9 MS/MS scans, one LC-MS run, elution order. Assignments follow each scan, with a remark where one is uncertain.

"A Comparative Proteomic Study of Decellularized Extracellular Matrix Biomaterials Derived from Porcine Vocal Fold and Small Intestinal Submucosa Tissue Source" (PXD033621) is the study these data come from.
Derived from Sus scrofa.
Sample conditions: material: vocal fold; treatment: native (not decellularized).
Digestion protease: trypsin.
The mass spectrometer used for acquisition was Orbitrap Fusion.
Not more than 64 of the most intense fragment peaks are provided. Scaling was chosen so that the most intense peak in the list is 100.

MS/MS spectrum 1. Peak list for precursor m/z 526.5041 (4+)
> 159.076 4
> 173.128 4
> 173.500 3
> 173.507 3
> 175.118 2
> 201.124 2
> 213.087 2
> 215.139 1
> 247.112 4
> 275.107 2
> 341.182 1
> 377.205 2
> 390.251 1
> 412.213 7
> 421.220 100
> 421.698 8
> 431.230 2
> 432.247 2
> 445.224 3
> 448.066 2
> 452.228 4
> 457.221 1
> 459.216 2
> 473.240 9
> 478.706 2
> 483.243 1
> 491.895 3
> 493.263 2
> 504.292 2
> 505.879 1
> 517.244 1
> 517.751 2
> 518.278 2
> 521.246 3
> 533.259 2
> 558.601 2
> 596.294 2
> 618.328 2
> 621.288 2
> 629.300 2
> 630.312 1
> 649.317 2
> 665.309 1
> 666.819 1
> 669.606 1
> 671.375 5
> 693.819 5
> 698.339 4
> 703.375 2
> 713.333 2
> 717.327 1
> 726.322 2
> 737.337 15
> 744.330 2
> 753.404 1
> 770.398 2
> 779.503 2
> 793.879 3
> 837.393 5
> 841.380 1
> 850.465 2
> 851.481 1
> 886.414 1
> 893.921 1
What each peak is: 175.12 y_1; 886.41 y_8; 665.31 y_12^2+; 693.82 y_13^2+; 737.34 y_14^2+; 491.90 y_14^3+; 793.88 y_15^2+; 837.39 y_16^2+; 558.60 y_16^3+; 596.29 y_17^3+; 159.08 b_2; 893.92 b_18^2+; 412.21 b_5-H2O
Best hit: SASALSISGGEEKSEHSEAAR
ID confidence: 99%
Molecular formula: C84H139N27O36

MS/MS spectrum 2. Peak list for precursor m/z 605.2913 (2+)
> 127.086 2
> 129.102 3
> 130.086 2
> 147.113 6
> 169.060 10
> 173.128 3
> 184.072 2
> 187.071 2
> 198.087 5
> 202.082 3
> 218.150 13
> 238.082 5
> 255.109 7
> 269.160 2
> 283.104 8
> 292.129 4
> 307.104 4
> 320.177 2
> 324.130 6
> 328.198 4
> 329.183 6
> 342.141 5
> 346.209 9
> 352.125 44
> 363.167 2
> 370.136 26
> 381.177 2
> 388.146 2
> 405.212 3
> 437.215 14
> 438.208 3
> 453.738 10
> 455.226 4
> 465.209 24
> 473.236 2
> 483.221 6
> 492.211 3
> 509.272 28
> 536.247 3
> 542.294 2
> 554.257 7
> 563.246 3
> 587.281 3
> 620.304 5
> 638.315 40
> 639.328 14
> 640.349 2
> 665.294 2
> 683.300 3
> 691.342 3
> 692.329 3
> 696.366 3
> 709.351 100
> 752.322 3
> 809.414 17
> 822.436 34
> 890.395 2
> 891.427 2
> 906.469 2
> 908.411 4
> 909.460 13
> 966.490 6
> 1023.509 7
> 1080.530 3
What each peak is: 147.11 y_1; 218.15 y_2; 346.21 y_3; 509.27 y_4; 638.32 y_5; 709.35 y_6; 822.44 y_7; 909.46 y_8; 966.49 y_9; 1023.51 y_10; 1080.53 y_11; 187.07 b_2; 388.15 b_5; 129.10 y_1-H2O; 130.09 y_1-NH3; 328.20 y_3-H2O; 329.18 y_3-NH3; 620.30 y_5-H2O; 691.34 y_6-H2O; 692.33 y_6-NH3; 169.06 b_2-H2O; 283.10 b_4-H2O; 370.14 b_5-H2O; 483.22 b_6-H2O; 554.26 b_7-H2O; 683.30 b_8-H2O; 184.07 int. GGS-H2O; 202.08 int. GGS; 292.13 int. YQ; 363.17 int. YQA; 492.21 int. AEYQ
Best hit: EGGGSLAEYQAK
ID confidence: 99%
Molecular formula: C51H80N14O20

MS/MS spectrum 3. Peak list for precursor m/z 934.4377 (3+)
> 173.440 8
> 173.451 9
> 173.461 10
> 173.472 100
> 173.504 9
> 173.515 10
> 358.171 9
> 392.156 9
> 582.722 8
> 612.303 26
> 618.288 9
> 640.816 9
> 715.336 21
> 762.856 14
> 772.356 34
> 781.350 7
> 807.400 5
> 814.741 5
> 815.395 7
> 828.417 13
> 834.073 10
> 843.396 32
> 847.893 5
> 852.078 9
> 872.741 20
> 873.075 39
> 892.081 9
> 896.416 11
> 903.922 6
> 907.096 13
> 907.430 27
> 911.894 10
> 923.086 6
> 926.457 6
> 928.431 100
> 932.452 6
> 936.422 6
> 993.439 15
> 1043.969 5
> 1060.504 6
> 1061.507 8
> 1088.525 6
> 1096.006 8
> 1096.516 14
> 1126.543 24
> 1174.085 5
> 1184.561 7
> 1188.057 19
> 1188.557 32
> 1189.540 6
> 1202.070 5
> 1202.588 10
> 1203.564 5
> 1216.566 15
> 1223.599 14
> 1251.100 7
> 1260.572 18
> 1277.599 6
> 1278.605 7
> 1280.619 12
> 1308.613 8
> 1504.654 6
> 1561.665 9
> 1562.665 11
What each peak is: -
Best hit: not identified

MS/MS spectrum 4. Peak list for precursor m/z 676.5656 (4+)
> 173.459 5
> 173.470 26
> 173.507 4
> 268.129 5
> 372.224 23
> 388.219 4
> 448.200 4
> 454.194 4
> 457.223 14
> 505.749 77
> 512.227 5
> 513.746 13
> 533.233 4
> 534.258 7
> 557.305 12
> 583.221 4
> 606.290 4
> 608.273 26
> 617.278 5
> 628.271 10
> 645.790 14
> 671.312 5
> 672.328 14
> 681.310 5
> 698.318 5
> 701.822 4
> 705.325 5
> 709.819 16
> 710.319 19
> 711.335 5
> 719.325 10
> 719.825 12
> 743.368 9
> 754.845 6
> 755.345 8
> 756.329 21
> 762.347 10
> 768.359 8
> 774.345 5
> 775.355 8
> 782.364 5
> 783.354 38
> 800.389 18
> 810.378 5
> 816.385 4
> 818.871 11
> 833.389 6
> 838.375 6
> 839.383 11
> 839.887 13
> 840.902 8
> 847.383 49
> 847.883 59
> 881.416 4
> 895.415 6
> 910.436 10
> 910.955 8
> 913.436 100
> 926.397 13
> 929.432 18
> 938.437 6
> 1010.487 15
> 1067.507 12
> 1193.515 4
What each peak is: -
Best hit: not identified

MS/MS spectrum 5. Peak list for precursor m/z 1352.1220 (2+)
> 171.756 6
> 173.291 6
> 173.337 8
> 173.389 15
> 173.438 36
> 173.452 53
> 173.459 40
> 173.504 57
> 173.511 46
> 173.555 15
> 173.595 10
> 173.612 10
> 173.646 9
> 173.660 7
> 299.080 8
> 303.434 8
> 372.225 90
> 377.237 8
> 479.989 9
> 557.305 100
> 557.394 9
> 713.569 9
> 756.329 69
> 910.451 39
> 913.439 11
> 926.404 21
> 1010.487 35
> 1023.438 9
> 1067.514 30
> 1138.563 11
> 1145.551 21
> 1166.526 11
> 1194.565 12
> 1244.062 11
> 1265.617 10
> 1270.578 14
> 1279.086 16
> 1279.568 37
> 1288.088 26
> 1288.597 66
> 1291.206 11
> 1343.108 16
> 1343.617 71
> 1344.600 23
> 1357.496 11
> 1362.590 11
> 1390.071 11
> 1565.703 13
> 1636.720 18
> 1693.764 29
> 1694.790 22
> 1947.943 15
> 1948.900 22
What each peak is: 1067.51 y_8; 1138.56 y_9; 1565.70 b_14; 1636.72 b_15; 1279.09 b_22^2+; 913.44 y_7-NH3; 1343.11 prec-H2O^2+; 1343.62 prec-NH3^2+
Best hit: DVMVGLMYPPPSYDAHELWHAM(ox)K
ID confidence: 60%

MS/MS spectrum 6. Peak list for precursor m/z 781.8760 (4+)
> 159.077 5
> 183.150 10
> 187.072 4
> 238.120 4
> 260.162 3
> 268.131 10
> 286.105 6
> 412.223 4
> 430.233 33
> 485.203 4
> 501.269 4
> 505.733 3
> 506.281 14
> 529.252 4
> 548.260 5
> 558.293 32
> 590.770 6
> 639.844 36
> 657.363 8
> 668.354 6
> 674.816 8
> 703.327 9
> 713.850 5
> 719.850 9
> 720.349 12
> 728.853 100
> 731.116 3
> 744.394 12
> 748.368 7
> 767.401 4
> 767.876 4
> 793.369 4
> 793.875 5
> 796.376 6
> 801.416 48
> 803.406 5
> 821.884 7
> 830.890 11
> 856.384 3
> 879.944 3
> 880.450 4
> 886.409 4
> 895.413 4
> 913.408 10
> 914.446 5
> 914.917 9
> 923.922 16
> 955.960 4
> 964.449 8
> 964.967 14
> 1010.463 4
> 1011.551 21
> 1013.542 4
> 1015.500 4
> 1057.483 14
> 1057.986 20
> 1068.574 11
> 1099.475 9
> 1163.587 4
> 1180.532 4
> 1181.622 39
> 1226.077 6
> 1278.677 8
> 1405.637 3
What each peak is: -
Best hit: no reliable match

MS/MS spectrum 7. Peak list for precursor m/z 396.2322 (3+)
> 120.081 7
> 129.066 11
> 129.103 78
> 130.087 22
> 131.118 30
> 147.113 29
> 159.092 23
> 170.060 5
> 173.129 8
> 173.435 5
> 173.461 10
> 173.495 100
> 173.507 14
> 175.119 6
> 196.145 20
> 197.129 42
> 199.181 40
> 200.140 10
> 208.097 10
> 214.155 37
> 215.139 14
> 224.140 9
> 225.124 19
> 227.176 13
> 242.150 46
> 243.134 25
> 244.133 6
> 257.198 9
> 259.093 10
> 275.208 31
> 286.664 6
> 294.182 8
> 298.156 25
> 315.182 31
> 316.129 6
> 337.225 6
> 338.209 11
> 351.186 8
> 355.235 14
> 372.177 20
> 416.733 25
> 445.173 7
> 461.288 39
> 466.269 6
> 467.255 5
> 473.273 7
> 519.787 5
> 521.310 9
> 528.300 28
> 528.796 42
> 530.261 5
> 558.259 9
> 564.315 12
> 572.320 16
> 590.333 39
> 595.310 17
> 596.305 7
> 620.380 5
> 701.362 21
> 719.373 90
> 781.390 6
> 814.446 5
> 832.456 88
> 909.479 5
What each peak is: 147.11 y_1; 275.21 y_2; 461.29 y_3; 590.33 y_4; 719.37 y_5; 832.46 y_6; 416.73 y_6^2+; 473.27 y_7^2+; 242.15 b_2; 355.24 b_3; 129.10 y_1-H2O; 130.09 y_1-NH3; 257.20 y_2-H2O; 572.32 y_4-H2O; 286.66 y_4-H2O^2+; 701.36 y_5-H2O; 351.19 y_5-H2O^2+; 814.45 y_6-H2O; 528.30 y_8-H2O^2+; 528.80 y_8-NH3^2+; 224.14 b_2-H2O; 225.12 b_2-NH3; 337.23 b_3-H2O; 338.21 b_3-NH3; 214.16 a_2; 199.18 int. IL-CO; 215.14 int. LE-CO; 227.18 int. IL; 243.13 int. LE; 259.09 int. EE; 315.18 int. WK; 316.13 int. EW; 372.18 int. LEE; 445.17 int. EEW; 558.26 int. LEEW; 159.09 immonium W
Best hit: IQILEEWKK
ID confidence: 99%
Molecular formula: C56H91N13O15

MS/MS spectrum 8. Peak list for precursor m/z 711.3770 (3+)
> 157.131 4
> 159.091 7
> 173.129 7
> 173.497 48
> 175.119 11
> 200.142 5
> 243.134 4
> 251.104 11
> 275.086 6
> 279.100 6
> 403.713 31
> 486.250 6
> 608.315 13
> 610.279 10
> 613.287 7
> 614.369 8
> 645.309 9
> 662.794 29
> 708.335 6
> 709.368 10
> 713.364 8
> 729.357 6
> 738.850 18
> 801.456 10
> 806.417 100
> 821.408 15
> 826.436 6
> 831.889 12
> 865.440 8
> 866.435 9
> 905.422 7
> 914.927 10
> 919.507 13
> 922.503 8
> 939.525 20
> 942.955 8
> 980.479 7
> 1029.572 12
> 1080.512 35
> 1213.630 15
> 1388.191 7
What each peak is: 175.12 y_1; 608.32 y_5; 709.37 y_6; 806.42 y_7; 403.71 y_7^2+; 919.51 y_8; 1080.51 y_9; 826.44 b_7; 939.53 b_8; 1213.63 b_10; 922.50 b_8-NH3
Best hit: VKQENLNLIC(cm)IPTSFQAR
ID confidence: 90%
Molecular formula: C93H154N26O29S

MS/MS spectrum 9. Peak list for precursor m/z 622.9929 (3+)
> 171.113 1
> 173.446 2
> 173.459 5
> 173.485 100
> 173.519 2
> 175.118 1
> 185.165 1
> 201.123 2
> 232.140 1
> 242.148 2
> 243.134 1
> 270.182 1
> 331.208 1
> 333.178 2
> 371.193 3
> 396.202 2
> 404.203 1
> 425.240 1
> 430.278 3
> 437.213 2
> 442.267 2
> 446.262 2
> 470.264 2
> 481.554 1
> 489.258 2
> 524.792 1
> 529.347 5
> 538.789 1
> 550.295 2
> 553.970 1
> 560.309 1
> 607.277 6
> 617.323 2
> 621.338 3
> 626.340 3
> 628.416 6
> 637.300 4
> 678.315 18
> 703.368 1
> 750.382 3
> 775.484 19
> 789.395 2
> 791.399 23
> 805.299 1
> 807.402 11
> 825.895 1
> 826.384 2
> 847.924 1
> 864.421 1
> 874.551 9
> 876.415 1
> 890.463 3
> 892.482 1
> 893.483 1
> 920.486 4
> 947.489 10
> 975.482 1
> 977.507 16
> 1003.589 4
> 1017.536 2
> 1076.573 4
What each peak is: -
Best hit: unknown